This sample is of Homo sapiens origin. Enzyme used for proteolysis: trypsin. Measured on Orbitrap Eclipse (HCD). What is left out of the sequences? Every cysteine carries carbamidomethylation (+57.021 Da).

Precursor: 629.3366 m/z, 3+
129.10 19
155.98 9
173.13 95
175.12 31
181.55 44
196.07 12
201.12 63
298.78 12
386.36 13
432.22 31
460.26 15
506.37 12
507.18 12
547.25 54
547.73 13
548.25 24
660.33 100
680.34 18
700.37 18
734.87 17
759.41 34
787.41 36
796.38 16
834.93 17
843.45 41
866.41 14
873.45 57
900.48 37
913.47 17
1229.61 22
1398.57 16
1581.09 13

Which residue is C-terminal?
R, that is, arginine.

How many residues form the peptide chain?
Residues: 16.

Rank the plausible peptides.
SLLSQKENINVLDQER
Confidence: 0.99

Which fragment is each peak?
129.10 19 ?
155.98 9 ?
173.13 95 a2
175.12 31 y1
181.55 44 ?
196.07 12 ?
201.12 63 b2
298.78 12 ?
386.36 13 ?
432.22 31 y3
460.26 15 ?
506.37 12 ?
507.18 12 ?
547.25 54 y4
547.73 13 ?
548.25 24 ?
660.33 100 y5
680.34 18 ?
700.37 18 ?
734.87 17 y12-NH3^2
759.41 34 y6
787.41 36 ?
796.38 16 ?
834.93 17 y14-NH3^2
843.45 41 y14^2
866.41 14 ?
873.45 57 y7
900.48 37 b8
913.47 17 ?
1229.61 22 y10
1398.57 16 ?
1581.09 13 ?

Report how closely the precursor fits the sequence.
Taking 629.3374 as the calculated m/z, the error equals -1.3 ppm.

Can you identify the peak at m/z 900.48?
For m/z 900.48, the assignment is b8: the first 8 residues (SLLSQKEN), charge 1+.